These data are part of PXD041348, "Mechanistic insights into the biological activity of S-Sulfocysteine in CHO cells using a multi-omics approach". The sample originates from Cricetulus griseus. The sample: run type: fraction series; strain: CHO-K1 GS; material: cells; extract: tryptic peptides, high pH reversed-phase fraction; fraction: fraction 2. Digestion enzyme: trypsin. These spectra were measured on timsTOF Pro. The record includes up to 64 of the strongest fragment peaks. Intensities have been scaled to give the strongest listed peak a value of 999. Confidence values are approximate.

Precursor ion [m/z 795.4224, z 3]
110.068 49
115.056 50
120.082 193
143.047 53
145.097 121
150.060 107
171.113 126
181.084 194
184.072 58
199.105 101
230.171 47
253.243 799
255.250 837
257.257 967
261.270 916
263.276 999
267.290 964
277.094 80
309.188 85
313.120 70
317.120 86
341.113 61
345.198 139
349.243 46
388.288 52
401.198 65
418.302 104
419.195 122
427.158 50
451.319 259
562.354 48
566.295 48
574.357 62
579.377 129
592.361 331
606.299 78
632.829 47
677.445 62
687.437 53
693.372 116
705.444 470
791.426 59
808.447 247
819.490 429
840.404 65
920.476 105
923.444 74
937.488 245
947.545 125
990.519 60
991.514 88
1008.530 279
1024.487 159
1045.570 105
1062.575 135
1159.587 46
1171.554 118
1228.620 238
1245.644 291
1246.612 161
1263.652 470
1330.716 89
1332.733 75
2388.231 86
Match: [+304.2071]-LSSLNQDNSLAEDNQK[+304.2071] (99%)
Modified residues: a TMTpro tag on the N-terminus and a TMTpro tag on K16
Formula: C87[13C]14H168N24[15N]4O37
Share of listed intensity explained: 31%
Bond coverage: 12 of 15
Neutral mass: 2383.245 Da
Stretches of unproven order: N8-S9, D13-N14
Assignments: 451.319: y1, 579.377: y2, 808.447: y4, 937.488: y5, 1008.530: y6, 840.404: y12(2+), 418.302: b1, 592.361: b3, 705.444: b4, 819.490: b5, 947.545: b6, 1062.575: b7, 1263.652: b9, 562.354: y2-NH3, 791.426: y4-NH3, 990.519: y6-H2O, 574.357: b3-H2O, 687.437: b4-H2O, 1159.587: b8-NH3, 1245.644: b9-H2O, 1246.612: b9-NH3